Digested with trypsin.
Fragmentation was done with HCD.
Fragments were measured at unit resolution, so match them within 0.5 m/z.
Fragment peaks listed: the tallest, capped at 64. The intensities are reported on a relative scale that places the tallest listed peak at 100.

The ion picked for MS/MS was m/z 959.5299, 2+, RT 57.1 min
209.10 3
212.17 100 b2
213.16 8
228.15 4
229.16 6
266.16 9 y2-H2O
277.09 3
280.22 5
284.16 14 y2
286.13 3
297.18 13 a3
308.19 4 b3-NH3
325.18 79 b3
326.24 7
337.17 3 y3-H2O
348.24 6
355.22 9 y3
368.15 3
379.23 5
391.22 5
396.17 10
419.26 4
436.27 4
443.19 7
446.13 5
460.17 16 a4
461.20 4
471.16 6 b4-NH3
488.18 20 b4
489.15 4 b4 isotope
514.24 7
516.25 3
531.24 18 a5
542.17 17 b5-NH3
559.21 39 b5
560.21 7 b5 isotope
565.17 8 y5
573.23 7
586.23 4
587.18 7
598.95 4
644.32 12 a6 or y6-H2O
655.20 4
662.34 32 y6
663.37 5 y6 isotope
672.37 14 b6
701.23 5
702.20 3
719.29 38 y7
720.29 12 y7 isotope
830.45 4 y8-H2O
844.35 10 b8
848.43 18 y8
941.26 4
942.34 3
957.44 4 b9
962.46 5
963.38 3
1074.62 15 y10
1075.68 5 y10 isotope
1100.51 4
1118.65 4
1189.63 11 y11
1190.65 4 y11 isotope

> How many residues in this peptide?
18 residues in total.

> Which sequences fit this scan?
PNIYAIGDIIEGPPLAHK (very strong)

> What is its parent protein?
Dihydrolipoyl dehydrogenase (pdhD, P21880), residues 308 to 325.

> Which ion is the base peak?
m/z: 212.17 | Ion: b2 | Description: the first 2 residues (PN), charge 1+

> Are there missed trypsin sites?
None present.